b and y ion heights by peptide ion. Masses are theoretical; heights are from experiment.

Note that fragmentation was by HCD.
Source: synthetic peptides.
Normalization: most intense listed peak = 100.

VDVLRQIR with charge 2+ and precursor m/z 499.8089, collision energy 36
175.119 <26> "y_1"; 215.103 <17> "b_2"; 286.685 <1> "y_4^2"; 288.203 <4> "y_2"; 314.171 <7> "b_3"; 343.227 <3> "y_5^2"; 392.761 <100> "y_6^2"; 416.262 <9> "y_3"; 450.275 <6> "y_7^2"; 583.356 <5> "b_5";
685.447 <1> "y_5"; 711.415 <8> "b_6"; 824.499 <4> "b_7"

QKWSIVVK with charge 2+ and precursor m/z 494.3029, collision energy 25
147.113 <28> "y_1"; 246.181 <25> "y_2"; 257.161 <3> "b_2"; 345.250 <11> "y_3"; 430.274 <8> "y_7^2"; 443.240 <3> "b_3"; 458.334 <8> "y_4"; 545.366 <31> "y_5"; 731.445 <100> "y_6"; 742.425 <3> "b_6";
841.493 <6> "b_7"; 859.540 <3> "y_7"

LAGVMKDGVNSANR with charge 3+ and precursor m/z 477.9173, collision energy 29
175.119 <7> "y_1"; 185.128 <39> "b_2"; 242.150 <13> "b_3"; 289.162 <4> "y_2"; 360.199 <6> "y_3"; 447.231 <18> "y_4"; 480.746 <36> "y_9^2"; 546.267 <53> "y_10^2"; 561.274 <38> "y_5"; 595.801 <6> "y_11^2";
624.312 <100> "y_12^2"; 659.830 <71> "y_13^2"; 660.342 <53> "y_6"; 717.364 <44> "y_7"; 772.402 <5> "b_8"; 832.391 <81> "y_8"; 960.486 <30> "y_9"; 1091.526 <12> "y_10"